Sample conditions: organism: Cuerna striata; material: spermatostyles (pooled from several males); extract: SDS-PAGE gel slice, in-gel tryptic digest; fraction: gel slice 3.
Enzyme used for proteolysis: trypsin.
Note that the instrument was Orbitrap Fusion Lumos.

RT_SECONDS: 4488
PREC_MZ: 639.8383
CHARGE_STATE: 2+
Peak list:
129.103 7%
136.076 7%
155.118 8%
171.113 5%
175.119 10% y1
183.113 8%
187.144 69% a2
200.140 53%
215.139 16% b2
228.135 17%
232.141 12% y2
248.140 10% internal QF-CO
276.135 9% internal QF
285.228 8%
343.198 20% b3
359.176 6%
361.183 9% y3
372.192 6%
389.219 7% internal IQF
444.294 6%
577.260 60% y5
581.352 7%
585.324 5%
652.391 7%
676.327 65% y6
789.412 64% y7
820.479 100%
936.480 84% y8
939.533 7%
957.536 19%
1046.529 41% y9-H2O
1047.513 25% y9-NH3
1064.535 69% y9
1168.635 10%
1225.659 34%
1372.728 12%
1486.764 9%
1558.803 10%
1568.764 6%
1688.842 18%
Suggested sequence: TIQFLVSEEGR (confidence 99%)
Modified residues: none
Chemical formula: C56H91N15O19
Precursor error: +0.4 ppm
Bond coverage: 8 of 10